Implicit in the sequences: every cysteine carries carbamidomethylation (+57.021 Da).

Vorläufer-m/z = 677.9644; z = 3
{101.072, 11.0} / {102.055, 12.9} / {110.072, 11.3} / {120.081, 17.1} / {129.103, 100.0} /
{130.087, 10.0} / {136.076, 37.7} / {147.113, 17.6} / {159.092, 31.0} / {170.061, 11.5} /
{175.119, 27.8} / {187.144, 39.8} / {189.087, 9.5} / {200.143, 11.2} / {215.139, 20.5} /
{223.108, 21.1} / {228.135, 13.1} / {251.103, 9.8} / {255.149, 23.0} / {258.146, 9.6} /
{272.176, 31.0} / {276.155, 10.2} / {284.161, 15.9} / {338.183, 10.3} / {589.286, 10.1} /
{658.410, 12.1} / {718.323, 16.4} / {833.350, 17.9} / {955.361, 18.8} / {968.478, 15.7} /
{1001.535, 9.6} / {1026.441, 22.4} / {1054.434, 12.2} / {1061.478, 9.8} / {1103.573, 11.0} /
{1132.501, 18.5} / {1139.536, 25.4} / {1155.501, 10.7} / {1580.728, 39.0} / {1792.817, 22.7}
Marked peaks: y1 +R (175.119) | y4 +YNH (589.286) | y5 +E (718.323) | y6 +D (833.350) | y8 +S[Formyl]L (1061.478) | y9 +A (1132.501) | a2 (272.176) | Imm-Q (101.072) | Imm-E (102.055) | Imm-H (110.072) | Imm-Y (136.076) | Imm-W (159.092)
Assignment: WLNDNQEAS[Formyl]LDEYNHR (0.40) or anything else (0.60)
Precursor neutral mass: 2030.871 Da

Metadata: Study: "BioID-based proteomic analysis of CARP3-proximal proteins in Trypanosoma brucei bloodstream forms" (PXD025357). Sample from Trypanosoma brucei. Sample conditions: material: cells; time: bloodstream form. enzyme=trypsin. MS instrument: Q Exactive. Multiply charged fragments may be listed at their singly charged m/z, since the data were charge-deconvoluted.